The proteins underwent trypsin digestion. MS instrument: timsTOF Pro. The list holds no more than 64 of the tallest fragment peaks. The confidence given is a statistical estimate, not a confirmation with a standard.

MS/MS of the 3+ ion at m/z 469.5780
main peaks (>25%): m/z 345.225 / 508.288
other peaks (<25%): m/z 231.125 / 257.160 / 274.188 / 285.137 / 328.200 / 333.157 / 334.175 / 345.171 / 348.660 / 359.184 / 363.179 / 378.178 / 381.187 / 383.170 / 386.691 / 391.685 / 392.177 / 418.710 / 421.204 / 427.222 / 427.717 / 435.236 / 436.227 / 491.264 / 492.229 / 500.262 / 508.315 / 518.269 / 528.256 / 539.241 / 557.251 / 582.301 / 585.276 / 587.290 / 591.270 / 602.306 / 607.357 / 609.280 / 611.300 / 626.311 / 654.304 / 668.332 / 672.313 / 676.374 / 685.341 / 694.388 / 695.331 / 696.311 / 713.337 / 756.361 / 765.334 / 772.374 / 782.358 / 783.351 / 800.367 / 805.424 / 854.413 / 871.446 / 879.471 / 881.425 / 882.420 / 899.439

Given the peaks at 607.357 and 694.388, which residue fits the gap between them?
They sit 87.031 apart, and that matches serine (S) (residue mass 87.032).

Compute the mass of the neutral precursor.
1405.712 Da, i.e. (m/z − 1.00728) × 3.

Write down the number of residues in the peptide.
12 residues long.

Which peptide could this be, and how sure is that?
DKHFGQSVYAVR [0.99]

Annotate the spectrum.
y2+	274.188
y3+	345.225
y4+	508.288
y5+	607.357
y6+	694.388
y8+	879.471
y10++	582.301
b3+	381.187
b4+	528.256
b5+	585.276
b6+	713.337
b7+	800.367
b8+	899.439
y2-NH3+	257.160
y3-NH3+	328.200
y4-NH3+	491.264
y6-H2O+	676.374
y7-NH3+	805.424
b3-H2O+	363.179
b6-H2O+	695.331
b6-NH3+	696.311
b6-NH3++	348.660
b7-H2O+	782.358
b7-H2O++	391.685
b7-NH3++	392.177
b8-H2O+	881.425
a4+	500.262
a6+	685.341
a7+	772.374
a8+	871.446
HF internal	285.137
FGQ internal	333.157
VYA internal	334.175

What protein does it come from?
Cathepsin B-like cysteine proteinase (XAT740_LOCUS61079, A0A816H2B5, Adineta ricciae), residues 169 to 180.

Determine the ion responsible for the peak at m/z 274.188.
That's y2+ at m/z 274.188, in other words the last 2 residues (VR), charge 1+.